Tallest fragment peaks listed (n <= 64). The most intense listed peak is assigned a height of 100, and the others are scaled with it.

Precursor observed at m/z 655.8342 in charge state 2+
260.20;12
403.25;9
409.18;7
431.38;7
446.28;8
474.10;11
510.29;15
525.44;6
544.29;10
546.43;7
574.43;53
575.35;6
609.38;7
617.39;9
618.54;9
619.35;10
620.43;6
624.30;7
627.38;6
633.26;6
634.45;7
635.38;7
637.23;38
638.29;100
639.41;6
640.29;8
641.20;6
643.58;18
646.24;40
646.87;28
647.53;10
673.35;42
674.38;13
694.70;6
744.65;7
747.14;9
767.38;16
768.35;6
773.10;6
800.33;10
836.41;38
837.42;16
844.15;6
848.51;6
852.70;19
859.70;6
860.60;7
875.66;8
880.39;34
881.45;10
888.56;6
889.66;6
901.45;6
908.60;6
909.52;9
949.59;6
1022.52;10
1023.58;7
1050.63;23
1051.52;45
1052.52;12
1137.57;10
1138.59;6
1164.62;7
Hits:
1. YPGLLDNYDIK - 0.99
Modifications: none; Formula: C61H91N13O19; Theoretical neutral mass: 1309.6554 Da; Explained intensity: 31%
Matched peaks:
260.20;12 y2
403.25;9 a4
409.18;7 n/a
431.38;7 b4
446.28;8 n/a
474.10;11 n/a
510.29;15 n/a
525.44;6 n/a
544.29;10 b5
546.43;7 n/a
574.43;53 y10++
575.35;6 n/a
609.38;7 n/a
617.39;9 n/a
618.54;9 n/a
619.35;10 n/a
620.43;6 n/a
624.30;7 n/a
627.38;6 n/a
633.26;6 n/a
634.45;7 y5-H2O
635.38;7 n/a
637.23;38 n/a
638.29;100 n/a
639.41;6 n/a
640.29;8 n/a
641.20;6 n/a
643.58;18 n/a
646.24;40 n/a
646.87;28 p-H2O++
647.53;10 n/a
673.35;42 n/a
674.38;13 n/a
694.70;6 n/a
744.65;7 n/a
747.14;9 n/a
767.38;16 y6
768.35;6 y6 isotope
773.10;6 n/a
800.33;10 n/a
836.41;38 n/a
837.42;16 n/a
844.15;6 n/a
848.51;6 n/a
852.70;19 n/a
859.70;6 n/a
860.60;7 n/a
875.66;8 n/a
880.39;34 y7
881.45;10 y7 isotope
888.56;6 n/a
889.66;6 n/a
901.45;6 n/a
908.60;6 n/a
909.52;9 n/a
949.59;6 n/a
1022.52;10 n/a
1023.58;7 n/a
1050.63;23 y9
1051.52;45 b9
1052.52;12 b9 isotope
1137.57;10 n/a
1138.59;6 n/a
1164.62;7 b10

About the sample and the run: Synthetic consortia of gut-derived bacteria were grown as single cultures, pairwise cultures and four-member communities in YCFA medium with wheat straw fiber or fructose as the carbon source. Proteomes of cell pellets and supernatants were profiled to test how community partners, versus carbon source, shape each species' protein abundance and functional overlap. Recorded for this sample: medium: YCFA medium. Digested with trypsin. Fragmentation mode: CID. Fragment masses are of low resolution, good to about 0.5 m/z.